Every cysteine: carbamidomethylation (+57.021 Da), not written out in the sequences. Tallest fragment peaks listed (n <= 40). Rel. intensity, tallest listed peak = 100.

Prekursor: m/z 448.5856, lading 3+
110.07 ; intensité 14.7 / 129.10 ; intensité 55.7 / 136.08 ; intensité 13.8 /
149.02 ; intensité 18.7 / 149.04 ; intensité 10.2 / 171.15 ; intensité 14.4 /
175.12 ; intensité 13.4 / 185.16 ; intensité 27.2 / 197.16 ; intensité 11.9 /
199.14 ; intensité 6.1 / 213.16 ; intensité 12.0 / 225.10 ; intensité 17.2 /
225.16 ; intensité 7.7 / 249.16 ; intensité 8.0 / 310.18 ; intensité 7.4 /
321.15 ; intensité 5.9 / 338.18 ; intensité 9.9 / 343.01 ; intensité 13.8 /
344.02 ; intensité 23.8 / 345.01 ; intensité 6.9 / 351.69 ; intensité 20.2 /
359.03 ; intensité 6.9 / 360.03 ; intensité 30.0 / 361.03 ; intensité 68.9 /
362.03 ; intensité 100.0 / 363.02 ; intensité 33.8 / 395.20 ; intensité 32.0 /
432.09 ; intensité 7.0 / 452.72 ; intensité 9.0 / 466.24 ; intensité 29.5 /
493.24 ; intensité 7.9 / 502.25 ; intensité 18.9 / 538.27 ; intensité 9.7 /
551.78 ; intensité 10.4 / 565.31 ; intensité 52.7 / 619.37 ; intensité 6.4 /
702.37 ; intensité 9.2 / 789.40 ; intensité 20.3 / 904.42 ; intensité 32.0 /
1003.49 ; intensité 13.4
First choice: KLVVDSHVQYR
Confidence: near certain
Next best: n/a
Mods: none
Elemental formula: C60H98N18O17
Mass error: -0.6 ppm
Share of listed intensity explained: 39%
Backbone bonds with an ion: 9 of 10
Protein match: Pre-mRNA-processing-splicing factor 8 (PRPF8, Q6P2Q9)
Peak labels: 110.07 = immonium H, 136.08 = immonium Y, 175.12 = y1, 225.16 = b2-NH3, 321.15 = y2-NH3, 338.18 = y2, 351.69 = y5++, 395.20 = y6++, 452.72 = y7++, 466.24 = y3, 493.24 = y8-H2O++, 502.25 = y8++, 551.78 = y9++, 565.31 = y4, 702.37 = y5, 789.40 = y6, 904.42 = y7, 1003.49 = y8

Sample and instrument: Sample species: Homo sapiens. Fragmentation technique: HCD.